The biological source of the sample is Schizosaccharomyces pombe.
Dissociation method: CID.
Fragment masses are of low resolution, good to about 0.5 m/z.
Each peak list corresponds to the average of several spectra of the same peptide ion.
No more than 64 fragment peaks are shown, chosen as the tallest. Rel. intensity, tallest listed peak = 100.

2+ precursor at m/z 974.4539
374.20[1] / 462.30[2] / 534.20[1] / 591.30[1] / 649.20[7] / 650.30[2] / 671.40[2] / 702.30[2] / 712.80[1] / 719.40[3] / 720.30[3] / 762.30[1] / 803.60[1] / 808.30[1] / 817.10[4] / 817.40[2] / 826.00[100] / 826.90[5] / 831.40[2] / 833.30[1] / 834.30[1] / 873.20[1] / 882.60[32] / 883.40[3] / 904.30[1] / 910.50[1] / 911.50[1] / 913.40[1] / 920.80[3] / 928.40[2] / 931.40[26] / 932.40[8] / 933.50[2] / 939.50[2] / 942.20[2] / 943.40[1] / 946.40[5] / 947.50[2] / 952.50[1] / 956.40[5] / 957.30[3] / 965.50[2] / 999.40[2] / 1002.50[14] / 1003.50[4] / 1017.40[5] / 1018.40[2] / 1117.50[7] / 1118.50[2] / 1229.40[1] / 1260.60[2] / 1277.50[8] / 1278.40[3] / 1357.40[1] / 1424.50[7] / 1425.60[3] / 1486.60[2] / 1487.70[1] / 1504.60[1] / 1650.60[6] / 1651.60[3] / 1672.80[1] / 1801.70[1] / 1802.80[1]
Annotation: y4 (462.30) | y5 (591.30) | y6 (719.40) | y8 (931.40) | y9 (1002.50) | y10 (1117.50) | y11 (1277.50) | y12 (1424.50) | y14 (1650.60) | y14++ (826.00) | y15++ (882.60) | b8 (946.40) | b9 (1017.40) | b13 (1486.60) | b8-H2O (928.40) | p-H2O++ (965.50) | y8 iso1 (932.40) | b8 iso1 (947.50) | y9 iso1 (1003.50) | b9 iso1 (1018.40) | y10 iso1 (1118.50) | y11 iso1 (1278.40) | y12 iso1 (1425.60) | b13 iso1 (1487.70) | y14 iso1 (1651.60)
Potential peptides:
* IALPEFC(+57.02)DAPDQESVEK | 0.99
Formula: C84H130N20O31S | Calculated monoisotopic mass: 1946.8932 Da | From protein: Phosphoribosylaminoimidazole carboxylase (ade6, P15567) | Protein positions: 116-132 | Organism: Schizosaccharomyces pombe | Order not shown by the fragments: I1-A2, P4-E5, P10-D11, S14-K17